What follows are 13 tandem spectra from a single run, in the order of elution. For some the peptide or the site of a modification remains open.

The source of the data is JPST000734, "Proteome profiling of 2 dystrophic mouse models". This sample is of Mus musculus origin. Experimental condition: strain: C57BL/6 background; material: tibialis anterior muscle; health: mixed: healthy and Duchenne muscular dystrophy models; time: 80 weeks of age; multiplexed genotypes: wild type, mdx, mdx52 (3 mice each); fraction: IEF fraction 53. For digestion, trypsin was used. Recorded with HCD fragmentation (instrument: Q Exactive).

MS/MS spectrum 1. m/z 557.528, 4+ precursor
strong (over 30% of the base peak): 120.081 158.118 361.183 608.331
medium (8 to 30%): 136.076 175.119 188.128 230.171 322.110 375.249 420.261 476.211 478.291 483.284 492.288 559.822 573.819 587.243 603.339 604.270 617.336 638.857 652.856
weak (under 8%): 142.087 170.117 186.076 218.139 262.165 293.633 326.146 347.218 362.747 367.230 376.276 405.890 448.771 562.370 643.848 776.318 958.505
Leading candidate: (+229.16)-HK(+229.16)DGSYSAFGDQN(+0.98)GER
Chance of being right: 99%
Alternatives: none found
Theoretical neutral mass: 2226.0707 Da
Matched intensity: 69%
Precursor neutral mass: 2226.083 Da
Annotation:
120.081	Imm-F
136.076	Imm-Y
175.119	y1
230.171	tag ion
293.633	y5-H2O^2+
361.183	y3
362.747	b2^2+
367.230	b1
420.261	b3^2+
448.771	b4^2+
476.211	y4
483.284	b5-H2O^2+
492.288	b5^2+
573.819	b6^2+
587.243	y5-NH3
604.270	y5
608.331	b7-H2O^2+
617.336	b7^2+
643.848	b8-H2O^2+
652.856	b8^2+
776.318	y7

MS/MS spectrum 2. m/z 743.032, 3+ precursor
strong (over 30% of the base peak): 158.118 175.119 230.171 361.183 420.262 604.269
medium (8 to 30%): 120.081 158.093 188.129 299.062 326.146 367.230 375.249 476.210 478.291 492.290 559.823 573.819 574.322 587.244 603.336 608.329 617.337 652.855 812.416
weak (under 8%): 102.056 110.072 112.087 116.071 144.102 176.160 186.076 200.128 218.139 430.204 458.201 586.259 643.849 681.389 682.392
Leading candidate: (+229.16)-HK(+229.16)DGSYSAFGDQN(+0.98)GER
Chance of being right: 90%
Alternatives: none found
Theoretical neutral mass: 2226.0707 Da
Matched intensity: 69%
Precursor neutral mass: 2226.074 Da
Annotation:
102.056	Imm-E
110.072	Imm-H
112.087	Imm-R-NH3
120.081	Imm-F
158.093	y1-NH3
175.119	y1
230.171	tag ion
361.183	y3
367.230	b1
420.262	b3^2+
458.201	y4-H2O
476.210	y4
492.290	b5^2+
573.819	b6^2+
574.322	b6^2+ isotope
586.259	y5-H2O
587.244	y5-NH3
604.269	y5
608.329	b7-H2O^2+
617.337	b7^2+
643.849	b8-H2O^2+
652.855	b8^2+
812.416	b11^2+

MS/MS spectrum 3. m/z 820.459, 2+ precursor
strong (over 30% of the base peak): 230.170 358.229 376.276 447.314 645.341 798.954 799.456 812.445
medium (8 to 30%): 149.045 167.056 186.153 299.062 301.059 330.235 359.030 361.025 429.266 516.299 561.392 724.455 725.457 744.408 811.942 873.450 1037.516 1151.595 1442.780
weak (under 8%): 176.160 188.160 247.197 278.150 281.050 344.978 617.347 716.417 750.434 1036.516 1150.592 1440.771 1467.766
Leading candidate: (+229.16)-QASEVEYRAK(+229.16) via the M+1 peak
Chance of being right: 90%
Alternatives: none found
Theoretical neutral mass: 1637.9143 Da
Matched intensity: 56%
Precursor neutral mass: 1638.903 Da (M+1 peak)
Annotation:
230.170	tag ion
330.235	a1
358.229	b1
376.276	y1
429.266	b2
447.314	y2
516.299	b3
617.347	a4
645.341	b4
716.417	a5
744.408	b5
873.450	b6
1036.516	b7
1037.516	b7 isotope

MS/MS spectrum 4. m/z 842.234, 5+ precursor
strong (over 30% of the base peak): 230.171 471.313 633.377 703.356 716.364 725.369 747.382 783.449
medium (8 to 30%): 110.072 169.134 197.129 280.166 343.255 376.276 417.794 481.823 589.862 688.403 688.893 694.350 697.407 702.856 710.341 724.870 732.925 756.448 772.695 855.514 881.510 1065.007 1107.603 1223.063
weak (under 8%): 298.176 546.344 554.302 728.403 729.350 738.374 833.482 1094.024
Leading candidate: (+229.16)-LQPSTVHDYRQEEGGSDGEEPVTAQSSEQTK(+229.16)K(+229.16) via the M+2 peak
Chance of being right: 99%
Alternatives: none found
Theoretical neutral mass: 4204.1129 Da
Matched intensity: 56%
Precursor neutral mass: 4206.134 Da (M+2 peak)
Annotation:
110.072	Imm-H
169.134	PV-CO internal
197.129	PV internal
230.171	tag ion
280.166	PVT-H2O internal
298.176	PVT internal
343.255	b1
376.276	y1
417.794	y3^2+
471.313	b2
481.823	y4^2+
546.344	y5^2+
554.302	b8^2+
589.862	y6^2+
633.377	y7^2+
688.403	y8-H2O^2+
688.893	y8-NH3^2+
697.407	y8^2+
710.341	b17^3+
729.350	b18^3+
732.925	y9^2+
756.448	b5
783.449	y10^2+
855.514	b6
881.510	y12^2+
1065.007	b17^2+
1107.603	b8

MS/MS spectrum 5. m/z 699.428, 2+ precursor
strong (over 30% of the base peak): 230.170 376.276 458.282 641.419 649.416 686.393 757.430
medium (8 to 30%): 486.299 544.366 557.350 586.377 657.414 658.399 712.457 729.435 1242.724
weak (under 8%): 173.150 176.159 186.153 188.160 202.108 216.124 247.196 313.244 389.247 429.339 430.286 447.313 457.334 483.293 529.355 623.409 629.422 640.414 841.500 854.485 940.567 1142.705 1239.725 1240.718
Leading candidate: (+229.16)-K(+100.02)VEAPPAK(+229.16)
Chance of being right: 90%
Alternatives: none found
Theoretical neutral mass: 1396.8332 Da
Matched intensity: 74%
Precursor neutral mass: 1396.841 Da
Annotation:
230.170	tag ion
376.276	y1
430.286	a1
447.313	y2
458.282	b1
529.355	a2
544.366	y3
557.350	b2
623.409	y4-H2O
641.419	y4
658.399	a3
686.393	b3
712.457	y5
729.435	a4
757.430	b4
841.500	y6
854.485	b5
940.567	y7

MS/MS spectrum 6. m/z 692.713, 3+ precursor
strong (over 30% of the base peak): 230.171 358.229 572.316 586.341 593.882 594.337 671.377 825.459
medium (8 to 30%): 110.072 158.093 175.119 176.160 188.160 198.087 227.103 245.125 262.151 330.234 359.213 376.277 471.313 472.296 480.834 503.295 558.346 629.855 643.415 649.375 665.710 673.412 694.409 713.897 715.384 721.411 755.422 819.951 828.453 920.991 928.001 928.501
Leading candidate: unassigned
Precursor neutral mass: 2075.117 Da

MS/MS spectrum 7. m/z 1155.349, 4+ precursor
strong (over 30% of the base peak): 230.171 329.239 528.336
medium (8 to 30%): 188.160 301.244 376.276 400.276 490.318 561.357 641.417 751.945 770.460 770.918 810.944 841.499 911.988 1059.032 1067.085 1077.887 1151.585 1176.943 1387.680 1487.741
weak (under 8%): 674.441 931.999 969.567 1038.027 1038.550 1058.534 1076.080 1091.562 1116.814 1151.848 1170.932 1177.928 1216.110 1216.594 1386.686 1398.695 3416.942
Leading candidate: (+229.16)-VAQLEAQC(+57.02)QEPC(+57.02)K(+229.16)DSVQIHDTTGK(+229.16)DC(+57.02)QEIANK(+229.16) via the M+1 peak
Chance of being right: 90%
Alternatives: (+229.16)-VAQLEAQC(+57.02)QEPC(+57.02)K(+229.16)DSVQ(+0.98)IHDTTGK(+229.16)DC(+57.02)QEIANK(+229.16) 10%
Theoretical neutral mass: 4616.3444 Da
Matched intensity: 75%
Precursor neutral mass: 4617.367 Da (M+1 peak)
Annotation under the best match:
230.171	tag ion
301.244	a1
329.239	b1
376.276	y1
400.276	b2
490.318	y2
528.336	b3
561.357	y3
641.417	b4
674.441	y4
770.460	b5
810.944	y10^2+
841.499	b6
911.988	y12^2+
969.567	b7
1038.027	y14^2+
1058.534	b14^2+
1059.032	b14^2+ isotope
1077.887	y22^3+
1091.562	y7
1151.585	b16^2+
1386.686	b10
1387.680	b10 isotope

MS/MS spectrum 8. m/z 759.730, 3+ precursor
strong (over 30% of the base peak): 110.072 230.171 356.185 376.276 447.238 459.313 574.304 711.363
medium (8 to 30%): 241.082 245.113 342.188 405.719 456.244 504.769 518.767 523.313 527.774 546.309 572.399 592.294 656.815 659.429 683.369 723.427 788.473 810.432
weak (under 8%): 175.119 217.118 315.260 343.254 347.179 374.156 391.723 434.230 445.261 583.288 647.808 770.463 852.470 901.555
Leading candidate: (+229.16)-ASGEHVTE(+14.02)EEIESLM(+15.99)K(+229.16)
Chance of being right: 80%
Alternatives: (+229.16)-ASGEHVTEE(+14.02)EIESLM(+15.99)K(+229.16) 10%
Precursor neutral mass: 2276.168 Da
Annotation under the best match:
110.072	Imm-H
217.118	TE(+14.02)-CO internal
230.171	tag ion
245.113	TE(+14.02) internal
347.179	b5-H2O^2+
356.185	b5^2+
374.156	TE(+14.02)E internal
376.276	y1
405.719	b6^2+
445.261	b3
447.238	b7-H2O^2+
456.244	b7^2+
459.313	y2-CH4SO
518.767	b8-H2O^2+
523.313	y2
527.774	b8^2+
546.309	a4
572.399	y3-CH4SO
574.304	b4
583.288	b9-H2O^2+
592.294	b9^2+
647.808	b10-H2O^2+
656.815	b10^2+
659.429	y4-CH4SO
683.369	a5
711.363	b5
723.427	y4
788.473	y5-CH4SO
810.432	b6
852.470	y5
901.555	y6-CH4SO

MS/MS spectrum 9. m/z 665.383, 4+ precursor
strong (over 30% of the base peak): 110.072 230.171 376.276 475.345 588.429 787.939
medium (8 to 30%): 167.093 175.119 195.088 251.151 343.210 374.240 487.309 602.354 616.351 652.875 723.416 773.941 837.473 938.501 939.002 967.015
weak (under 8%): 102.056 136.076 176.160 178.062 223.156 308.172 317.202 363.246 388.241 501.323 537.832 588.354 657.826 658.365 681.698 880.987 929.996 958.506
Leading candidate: (+229.16)-SALDK(+229.16)TEELEVSN(+0.98)GHLVK(+229.16) via the M+1 peak
Chance of being right: 90%
Alternatives: none found
Theoretical neutral mass: 2656.4892 Da
Matched intensity: 89%
Precursor neutral mass: 2657.503 Da (M+1 peak)
Annotation:
102.056	Imm-E
110.072	Imm-H
167.093	GH-CO internal
195.088	GH internal
223.156	HL-CO internal
230.171	tag ion
251.151	HL internal
308.172	GHL internal
317.202	b1
363.246	y4^2+
376.276	y1
388.241	b2
475.345	y2
487.309	b5^2+
501.323	b3
537.832	b6^2+
588.354	a4
588.429	y3
602.354	b7^2+
616.351	b4
658.365	b8-NH3^2+
723.416	b9^2+
787.939	b10^2+
837.473	b11^2+
880.987	b12^2+
929.996	b13-NH3^2+
938.501	b13^2+
939.002	b13^2+ isotope
958.506	b14-NH3^2+
967.015	b14^2+

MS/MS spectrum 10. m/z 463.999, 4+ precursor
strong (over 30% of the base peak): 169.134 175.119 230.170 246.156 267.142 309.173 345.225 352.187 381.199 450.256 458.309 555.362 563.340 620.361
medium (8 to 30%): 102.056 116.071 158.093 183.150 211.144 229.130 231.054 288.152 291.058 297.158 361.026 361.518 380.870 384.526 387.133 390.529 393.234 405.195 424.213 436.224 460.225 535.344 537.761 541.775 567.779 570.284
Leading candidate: (+229.16)-YGLGVPVESEPIVAR with a calcium ion in place of two protons (+37.947 Da) (unlocalised)
Chance of being right: 90%
Alternatives: none found
Precursor neutral mass: 1851.967 Da
Annotation:
102.056	Imm-E
158.093	y1-NH3
175.119	y1
183.150	PI-CO internal
211.144	PI internal
229.130	y2-NH3
230.170	tag ion
246.156	y2
345.225	y3
393.234	b1
450.256	b2
458.309	y4
535.344	a3
555.362	y5
563.340	b3
567.779	y10^2+
620.361	b4

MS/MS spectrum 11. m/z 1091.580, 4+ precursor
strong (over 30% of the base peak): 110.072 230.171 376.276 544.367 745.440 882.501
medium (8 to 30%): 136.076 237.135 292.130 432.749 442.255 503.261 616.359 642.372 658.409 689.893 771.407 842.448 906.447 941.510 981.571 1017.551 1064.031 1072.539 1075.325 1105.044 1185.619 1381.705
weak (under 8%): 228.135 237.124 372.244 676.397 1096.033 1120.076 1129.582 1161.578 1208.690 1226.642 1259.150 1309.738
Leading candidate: (+229.16)-M(+15.99)TVEEAVAEGVIDRDTASSILTYQVQTGGIVHSNPAK(+229.16) via the M+2 peak
Chance of being right: 90%
Alternatives: none found
Theoretical neutral mass: 4360.2626 Da
Matched intensity: 73%
Precursor neutral mass: 4362.291 Da (M+2 peak)
Annotation:
110.072	Imm-H
136.076	Imm-Y
228.135	QV internal
230.171	tag ion
237.135	VH internal
292.130	YQ internal
376.276	y1
432.749	y6-H2O^2+
544.367	y3
642.372	b4-CH4SO
658.409	y4
745.440	y5
771.407	b5-CH4SO
842.448	b6-CH4SO
882.501	y6
906.447	b6
941.510	b7-CH4SO
981.571	y7
1208.690	y10
1309.738	y11

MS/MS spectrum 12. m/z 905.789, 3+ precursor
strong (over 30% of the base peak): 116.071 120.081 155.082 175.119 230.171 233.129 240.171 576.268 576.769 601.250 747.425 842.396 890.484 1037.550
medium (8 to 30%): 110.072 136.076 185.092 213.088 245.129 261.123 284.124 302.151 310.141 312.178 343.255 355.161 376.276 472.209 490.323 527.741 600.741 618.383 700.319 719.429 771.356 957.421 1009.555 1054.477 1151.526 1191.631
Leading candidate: (+229.16)-LFQEE(+14.02)FPGIPYPPDAAVEC(+57.02)HR
Chance of being right: 90%
Alternatives: none found
Theoretical neutral mass: 2714.3366 Da
Matched intensity: 91%
Precursor neutral mass: 2714.345 Da
Annotation:
110.072	Imm-H
120.081	Imm-F
136.076	Imm-Y
155.082	PG internal
175.119	y1
185.092	PD-CO internal
213.088	PD internal
230.171	tag ion
233.129	PY-CO internal
245.129	FP internal
261.123	PY internal
284.124	PDA internal
302.151	FPG internal
310.141	PPD internal
312.178	y2
343.255	b1
355.161	PDAA internal
472.209	y3
490.323	b2
527.741	y9^2+
576.268	y10^2+
576.769	y10^2+ isotope
601.250	y4
618.383	b3
700.319	y5
719.429	a4
747.425	b4
771.356	y6
842.396	y7
890.484	b5
957.421	y8
1009.555	a6
1037.550	b6
1054.477	y9
1151.526	y10
1191.631	b8

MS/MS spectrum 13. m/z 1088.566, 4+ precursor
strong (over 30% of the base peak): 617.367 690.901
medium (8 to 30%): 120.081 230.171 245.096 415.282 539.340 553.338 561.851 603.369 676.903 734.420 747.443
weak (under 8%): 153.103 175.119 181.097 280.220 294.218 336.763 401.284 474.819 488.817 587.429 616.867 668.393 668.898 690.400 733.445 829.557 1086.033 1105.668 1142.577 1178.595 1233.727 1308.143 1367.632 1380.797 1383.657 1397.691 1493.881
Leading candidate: (+229.16)-K(+229.16)IEFEQFLPM(+15.99)MQAISNNK(+229.16)DQGGYEDFVE(+14.02)GLR
Chance of being right: 20%
Alternatives: (+229.16)-K(+229.16)IEFEQFLPMM(+15.99)QAISNNK(+229.16)DQGGYEDFVE(+14.02)GLR 15%
Precursor neutral mass: 4350.235 Da
Annotation under the best match:
120.081	Imm-F
175.119	y1
230.171	tag ion
245.096	PM(+15.99) internal
294.218	b1^2+
415.282	b3^2+
488.817	b4^2+
553.338	b5^2+
587.429	b1
617.367	b6^2+
690.901	b7^2+
734.420	y6
747.443	b8^2+
829.557	b3
1086.033	y17^2+
1105.668	b5
1142.577	y18^2+
1233.727	b6
1380.797	b7
1383.657	y12
1493.881	b8